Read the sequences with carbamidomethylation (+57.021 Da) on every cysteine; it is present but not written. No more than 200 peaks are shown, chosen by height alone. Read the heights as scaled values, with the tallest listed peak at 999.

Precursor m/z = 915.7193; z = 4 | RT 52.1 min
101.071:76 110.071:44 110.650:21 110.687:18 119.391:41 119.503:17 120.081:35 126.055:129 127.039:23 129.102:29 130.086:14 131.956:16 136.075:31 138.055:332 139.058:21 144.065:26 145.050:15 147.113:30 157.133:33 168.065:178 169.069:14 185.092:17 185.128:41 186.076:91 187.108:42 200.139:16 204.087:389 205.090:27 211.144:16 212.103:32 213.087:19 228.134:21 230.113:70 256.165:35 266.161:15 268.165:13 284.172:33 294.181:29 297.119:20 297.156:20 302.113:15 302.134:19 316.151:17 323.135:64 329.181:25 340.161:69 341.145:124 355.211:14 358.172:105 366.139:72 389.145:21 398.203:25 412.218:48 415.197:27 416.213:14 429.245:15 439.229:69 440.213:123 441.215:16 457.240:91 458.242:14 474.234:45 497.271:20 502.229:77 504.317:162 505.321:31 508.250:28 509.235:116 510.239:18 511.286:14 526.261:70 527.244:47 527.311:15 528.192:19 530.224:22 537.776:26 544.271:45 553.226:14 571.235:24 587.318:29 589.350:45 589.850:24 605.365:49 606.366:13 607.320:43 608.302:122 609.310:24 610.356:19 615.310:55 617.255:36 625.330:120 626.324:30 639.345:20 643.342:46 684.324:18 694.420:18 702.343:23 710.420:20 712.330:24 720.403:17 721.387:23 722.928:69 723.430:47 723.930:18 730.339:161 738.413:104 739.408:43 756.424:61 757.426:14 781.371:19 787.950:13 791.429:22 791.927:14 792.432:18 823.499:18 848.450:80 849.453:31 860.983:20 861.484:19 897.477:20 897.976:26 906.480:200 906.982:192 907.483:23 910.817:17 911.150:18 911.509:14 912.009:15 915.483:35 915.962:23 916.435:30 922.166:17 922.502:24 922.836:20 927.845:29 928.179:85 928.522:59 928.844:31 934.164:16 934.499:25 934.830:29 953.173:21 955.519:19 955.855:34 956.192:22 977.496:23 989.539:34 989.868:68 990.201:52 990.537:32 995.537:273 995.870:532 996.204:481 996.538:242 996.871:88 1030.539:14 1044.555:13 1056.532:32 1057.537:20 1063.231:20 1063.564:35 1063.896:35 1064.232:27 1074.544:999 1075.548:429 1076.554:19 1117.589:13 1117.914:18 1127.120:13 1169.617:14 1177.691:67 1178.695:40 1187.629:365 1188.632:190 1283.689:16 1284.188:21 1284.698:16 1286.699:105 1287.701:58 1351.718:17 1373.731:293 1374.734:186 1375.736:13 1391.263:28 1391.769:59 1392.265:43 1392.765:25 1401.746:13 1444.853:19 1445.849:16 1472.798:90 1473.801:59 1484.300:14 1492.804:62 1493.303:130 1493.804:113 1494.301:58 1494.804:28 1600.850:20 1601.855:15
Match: ALAYGEKNLTFEGPLPEKIELLAHK carrying about 876 Da of N-glycan of unsettled composition, taking the precursor as the M+2 isotope peak
Confidence: 0.90
Fragment annotation:
110.07 → Imm-H
120.08 → Imm-F
129.10 → y1-H2O
136.08 → Imm-Y
138.06 → HexNAc fragment
139.06 → HexNAc fragment 13C
144.07 → HexNAc fragment
147.11 → y1
157.13 → a2
168.07 → HexNAc-2H2O
169.07 → HexNAc-2H2O 13C
185.13 → b2
186.08 → HexNAc-H2O
204.09 → HexNAc
205.09 → HexNAc 13C
256.17 → b3
266.16 → y2-H2O
268.17 → internal GPL
284.17 → y2
329.18 → internal NLT
366.14 → HexHexNAc
589.35 → y10++
589.85 → y10++ 13C
710.42 → y6
722.93 → y13++
723.43 → y13++ 13C
723.93 → y13++ 13C2
860.98 → y15++
861.48 → y15++ 13C
927.85 → Y0+++
928.18 → Y0+++ 13C
995.54 → Y1+++
995.87 → Y1+++ 13C
996.20 → Y1+++ 13C2
996.54 → Y1+++ 13C3
1063.23 → Y2+++
1063.56 → Y2+++ 13C
1063.90 → Y2+++ 13C2
1064.23 → Y2+++ 13C3
1177.69 → y10
1178.70 → y10 13C
1391.26 → Y0++
1391.77 → Y0++ 13C
1392.27 → Y0++ 13C2
1392.77 → Y0++ 13C3
1492.80 → Y1++
1493.30 → Y1++ 13C
1493.80 → Y1++ 13C2
1494.30 → Y1++ 13C3

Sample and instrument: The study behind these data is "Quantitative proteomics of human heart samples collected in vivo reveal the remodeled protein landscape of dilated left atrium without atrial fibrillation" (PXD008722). Taxonomy: Homo sapiens. Experimental condition: material: right atrium biopsy; clinical group: mitral valve regurgitation; fraction: 4. The protease used was trypsin. These are HCD spectra acquired on Q Exactive.